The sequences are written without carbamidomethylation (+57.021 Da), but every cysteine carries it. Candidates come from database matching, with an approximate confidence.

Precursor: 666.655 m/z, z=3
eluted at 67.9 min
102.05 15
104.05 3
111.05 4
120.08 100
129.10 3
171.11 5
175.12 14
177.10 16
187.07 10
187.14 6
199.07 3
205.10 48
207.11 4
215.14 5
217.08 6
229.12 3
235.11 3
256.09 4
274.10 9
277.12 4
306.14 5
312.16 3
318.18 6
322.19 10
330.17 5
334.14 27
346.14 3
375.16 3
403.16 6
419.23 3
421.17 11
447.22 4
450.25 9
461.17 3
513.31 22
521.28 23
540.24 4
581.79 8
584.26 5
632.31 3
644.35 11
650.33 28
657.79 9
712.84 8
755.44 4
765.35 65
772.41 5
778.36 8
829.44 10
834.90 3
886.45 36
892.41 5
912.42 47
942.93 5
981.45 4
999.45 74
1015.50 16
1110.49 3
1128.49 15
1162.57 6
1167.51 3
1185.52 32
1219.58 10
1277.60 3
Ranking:
1) ITDIMFDGTDEDLRQTK, probable
Formula: C84H136N22O32S | Explained intensity: 22% | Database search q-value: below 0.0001 | Source protein: Malonyl CoA-acyl carrier protein transacylase (fabD, A0A1I5BKQ6) | Protein's organism: Bacteroides xylanisolvens | Observed mass: 1996.943 Da
Peak labels: 102.05 (Imm-E); 104.05 (Imm-M); 120.08 (Imm-F); 129.10 (y1-H2O); 187.14 (a2); 215.14 (b2); 312.16 (b3-H2O); 330.17 (b3); 581.79 (y10++); 712.84 (y12++); 778.36 (y13++); 834.90 (y14++); 892.41 (y15++); 942.93 (y16++); 1162.57 (y10); 1277.60 (y11)
Likely interfering peptide: FGESFDEAQFR, charge 2, m/z 666.80; its peaks: 175.12 (y1); 205.10 (b2); 322.19 (y2); 334.14 (b3); 421.17 (b4); 450.25 (y3); 521.28 (y4); 650.33 (y5); 765.35 (y6); 912.42 (y7); 999.45 (y8); 1128.49 (y9); 1185.52 (y10)

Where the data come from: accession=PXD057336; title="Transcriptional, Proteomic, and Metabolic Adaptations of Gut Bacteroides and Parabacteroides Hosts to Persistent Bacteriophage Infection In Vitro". Enzyme: trypsin. Peptides were fragmented with HCD and the spectra were recorded on Orbitrap Exploris 480.